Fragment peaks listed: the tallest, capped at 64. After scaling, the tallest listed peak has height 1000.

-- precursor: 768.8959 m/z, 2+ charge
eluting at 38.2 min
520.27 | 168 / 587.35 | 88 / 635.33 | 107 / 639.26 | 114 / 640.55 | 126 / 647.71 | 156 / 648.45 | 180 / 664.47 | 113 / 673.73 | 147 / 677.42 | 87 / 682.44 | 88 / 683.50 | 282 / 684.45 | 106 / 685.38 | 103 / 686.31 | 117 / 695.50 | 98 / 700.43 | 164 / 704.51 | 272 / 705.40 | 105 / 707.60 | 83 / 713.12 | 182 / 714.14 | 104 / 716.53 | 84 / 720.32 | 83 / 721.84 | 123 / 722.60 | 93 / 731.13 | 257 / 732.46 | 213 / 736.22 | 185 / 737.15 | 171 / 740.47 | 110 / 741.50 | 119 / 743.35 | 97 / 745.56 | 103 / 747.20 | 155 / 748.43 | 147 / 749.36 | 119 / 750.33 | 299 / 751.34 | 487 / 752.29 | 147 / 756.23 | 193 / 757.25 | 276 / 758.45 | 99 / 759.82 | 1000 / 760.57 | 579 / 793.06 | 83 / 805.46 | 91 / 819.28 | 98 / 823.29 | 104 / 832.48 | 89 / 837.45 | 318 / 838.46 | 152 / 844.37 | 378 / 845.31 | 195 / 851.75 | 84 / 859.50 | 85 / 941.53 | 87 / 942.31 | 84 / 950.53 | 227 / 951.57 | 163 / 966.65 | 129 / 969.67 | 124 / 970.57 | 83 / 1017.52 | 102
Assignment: EITDKITTDEMIK - confident, 99%
Molecular formula: C65H113N15O25S | Precursor mass error: +1.3 ppm | Intensity explained: 24% | Bonds covered: 4 of 12 | Protein: Sister chromatid cohesion protein PDS5 homolog A (PDS5A, Q29RF7) | Protein's organism: Homo sapiens | Measured neutral mass: 1535.777 Da | Order not fixed by the main ion series: E1-K5, E10-K13
Peak assignments: {"y4": 520.27, "y5": 635.33, "y7": 837.45, "y8": 950.53, "b5": 587.35, "b6": 700.43, "b9": 1017.52, "b6-H2O": 682.44, "prec-H2O^2": 759.82, "y7 13C": 838.46, "y8 13C": 951.57}

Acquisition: The sample material stems from Homo sapiens. The study tests whether a commercial polyclonal anti-NCAPH2 antibody (B276) used to probe the condensin II interactome also pulls down SWI/SNF chromatin remodelling complex components. Immunoprecipitations from human HEK-293T nuclear lysates (crosslinked or not) with B276 were analysed by LC-MS/MS and scored against controls for enrichment. Conditions of this sample: extract: on-bead tryptic digest of immunoprecipitate; method: Orbitrap Fusion Lumos, 50 cm C18 column. Digestion was done with trypsin. Tandem mass spectra were obtained by CID. Expect fragment mass errors of up to 0.5 m/z.